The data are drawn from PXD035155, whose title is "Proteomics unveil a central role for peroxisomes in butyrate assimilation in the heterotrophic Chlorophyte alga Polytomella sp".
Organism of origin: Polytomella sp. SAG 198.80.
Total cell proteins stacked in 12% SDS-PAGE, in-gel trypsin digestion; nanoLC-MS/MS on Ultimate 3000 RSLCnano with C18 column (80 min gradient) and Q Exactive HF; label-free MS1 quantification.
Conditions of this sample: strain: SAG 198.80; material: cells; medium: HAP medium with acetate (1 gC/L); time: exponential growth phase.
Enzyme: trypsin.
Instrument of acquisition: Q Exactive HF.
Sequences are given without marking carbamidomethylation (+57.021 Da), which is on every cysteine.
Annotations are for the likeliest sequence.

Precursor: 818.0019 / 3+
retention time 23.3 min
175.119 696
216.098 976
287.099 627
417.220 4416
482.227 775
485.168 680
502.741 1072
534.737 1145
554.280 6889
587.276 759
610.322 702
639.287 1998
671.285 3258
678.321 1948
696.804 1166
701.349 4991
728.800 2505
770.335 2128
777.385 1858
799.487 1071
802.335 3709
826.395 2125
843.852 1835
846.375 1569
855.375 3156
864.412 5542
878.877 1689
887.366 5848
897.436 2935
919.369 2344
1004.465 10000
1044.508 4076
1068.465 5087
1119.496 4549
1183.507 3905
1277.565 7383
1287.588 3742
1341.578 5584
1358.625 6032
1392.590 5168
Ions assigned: 175.119 [y1 +R], 417.220 [y4 +GGQ], 554.280 [y5 +H], 701.349 [y6 +F], 864.412 [y7 +Y], 1068.465 [y9 +GM(+15.99)], 534.737 [y9(2+)], 1183.507 [y10 +D], 671.285 [y12(2+) +GT], 728.800 [y13(2+) +D], 802.335 [y14(2+) +F], 919.369 [y16(2+) +SM(+15.99)], 216.098 [b2 +NT], 1004.465 [y9-64], 502.741 [y9-64(2+)], 1119.496 [y10-64], 1277.565 [y12-64], 639.287 [y12-64(2+)], 1392.590 [y13-64], 696.804 [y13-64(2+)], 770.335 [y14-64(2+)], 887.366 [y16-64(2+)], 485.168 [b5-17], 287.099 [int(NDG)]
Hits:
* NTNDGISM(+15.99)FDGTDGM(+15.99)YFHGGQR, 99%
Calculated monoisotopic mass: 2450.9856 Da; Error: -0.7 ppm; Backbone bonds with an ion: 12 of 21; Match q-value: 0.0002; Source protein: 1,4-alpha-glucan branching enzyme (PPAR00522_LOCUS14959, A0A7S0YKA0); Order not fixed by the main ion series: N1-T2, N3-I6, S7-M8, G11-T12, G14-M15, G19-Q21